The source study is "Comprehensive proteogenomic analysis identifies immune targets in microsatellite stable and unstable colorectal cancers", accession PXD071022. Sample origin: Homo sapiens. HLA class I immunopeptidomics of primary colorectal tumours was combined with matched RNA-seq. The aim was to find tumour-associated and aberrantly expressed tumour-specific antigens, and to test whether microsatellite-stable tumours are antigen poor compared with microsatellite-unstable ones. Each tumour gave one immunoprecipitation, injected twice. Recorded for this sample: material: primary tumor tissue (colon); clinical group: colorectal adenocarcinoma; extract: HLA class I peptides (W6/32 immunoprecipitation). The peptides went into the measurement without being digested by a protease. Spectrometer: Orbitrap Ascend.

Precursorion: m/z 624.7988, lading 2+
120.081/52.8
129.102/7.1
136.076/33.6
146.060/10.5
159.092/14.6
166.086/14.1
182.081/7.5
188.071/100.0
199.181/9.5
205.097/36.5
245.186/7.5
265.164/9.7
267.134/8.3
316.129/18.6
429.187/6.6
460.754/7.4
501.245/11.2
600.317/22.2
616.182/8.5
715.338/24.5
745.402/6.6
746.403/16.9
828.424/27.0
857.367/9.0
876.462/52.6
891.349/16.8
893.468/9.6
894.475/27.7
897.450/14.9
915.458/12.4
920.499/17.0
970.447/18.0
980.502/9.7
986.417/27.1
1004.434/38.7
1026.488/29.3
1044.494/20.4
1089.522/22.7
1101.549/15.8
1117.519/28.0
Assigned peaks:
136.08 → Imm-Y
159.09 → Imm-W
205.10 → y1
316.13 → y2-H2O
501.25 → b4
600.32 → b5
715.34 → b6
828.42 → b7
897.45 → b8-H2O
915.46 → b8
1026.49 → b9-H2O
1044.49 → b9
Shortlist: {"YSLHVDISEW": "very high"}
Modifications: none; Molecular formula: C58H81N13O18; Mass error: +0.6 ppm; Share of listed intensity explained: 32%; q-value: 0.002; Source protein: Dihydropyrimidinase-related protein 2 (DPYSL2, Q16555)